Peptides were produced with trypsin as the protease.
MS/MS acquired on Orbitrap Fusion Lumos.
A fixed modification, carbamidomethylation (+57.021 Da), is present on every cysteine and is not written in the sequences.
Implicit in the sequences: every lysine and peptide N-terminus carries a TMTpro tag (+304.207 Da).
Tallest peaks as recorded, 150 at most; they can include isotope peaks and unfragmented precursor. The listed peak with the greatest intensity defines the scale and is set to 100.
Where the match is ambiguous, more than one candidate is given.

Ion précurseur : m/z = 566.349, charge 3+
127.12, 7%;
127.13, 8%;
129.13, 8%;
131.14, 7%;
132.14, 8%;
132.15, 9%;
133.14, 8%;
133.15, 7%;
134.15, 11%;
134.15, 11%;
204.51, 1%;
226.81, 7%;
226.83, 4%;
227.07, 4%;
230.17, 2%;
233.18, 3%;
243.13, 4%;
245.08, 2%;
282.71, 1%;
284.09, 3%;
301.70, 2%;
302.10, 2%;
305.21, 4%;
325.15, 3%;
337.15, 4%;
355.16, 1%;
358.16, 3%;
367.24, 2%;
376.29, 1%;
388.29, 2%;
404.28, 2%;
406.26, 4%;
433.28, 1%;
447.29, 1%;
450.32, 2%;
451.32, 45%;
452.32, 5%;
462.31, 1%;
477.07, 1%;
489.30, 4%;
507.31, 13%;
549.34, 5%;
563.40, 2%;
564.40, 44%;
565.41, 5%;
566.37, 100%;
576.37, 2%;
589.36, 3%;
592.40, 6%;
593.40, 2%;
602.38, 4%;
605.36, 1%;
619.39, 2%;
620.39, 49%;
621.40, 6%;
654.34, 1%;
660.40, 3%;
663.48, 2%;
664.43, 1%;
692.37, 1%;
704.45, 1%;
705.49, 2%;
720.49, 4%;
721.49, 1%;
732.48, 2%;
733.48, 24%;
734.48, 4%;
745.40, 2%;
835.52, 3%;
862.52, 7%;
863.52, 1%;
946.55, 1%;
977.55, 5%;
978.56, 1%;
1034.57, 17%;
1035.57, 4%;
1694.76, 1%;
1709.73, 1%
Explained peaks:
- 620.39: b3
- 451.32: y1
- 564.40: y2
- 733.48: b4
- 1034.57: b7
- 507.31: b2
- 134.15: reporter ion
- 134.15: reporter ion
- 132.15: reporter ion
- 129.13: reporter ion
- 127.13: reporter ion
- 132.14: reporter ion
- 133.14: reporter ion
- 133.15: reporter ion
- 131.14: reporter ion
- 127.12: reporter ion
- 862.52: b5
- 621.40: b3 M+1
- 592.40: a3
- 565.41: y2 M+1
- 452.32: y1 M+1
- 977.55: b6
- 489.30: b2-H2O
- 1035.57: b7 M+1
- 602.38: b3-H2O
- 720.49: y4
- 734.48: b4 M+1
- 305.21: tag ion
- 406.26: b1
- 227.07: internal EN[Deamidated]-H2O
- 243.13: internal IE
- 284.09: internal EN[Deamidated]G-H2O
- 358.16: internal IEN[Deamidated]
- 835.52: y5
- 663.48: y3
- 302.10: internal EN[Deamidated]G
- 705.49: a4
- 245.08: internal EN[Deamidated]
- 593.40: a3 M+1
- 978.56: b6 M+1
- 863.52: b5 M+1
- 282.71: y2^2
- 946.55: y6-H2O
- 721.49: y4 M+1
Assignment: TTLIEN[Deamidated]GVLK
How sure: firm, 99%
Modifications: deamidation on N6
Formula: C64[13C]14H135N13[15N]4O23
Theoretical neutral mass: 1696.0268 Da
Matched intensity: 69%
Protein match: Putative Zn-dependent protease (tldD, Q6MPA1)
Order not fixed by the main ion series: none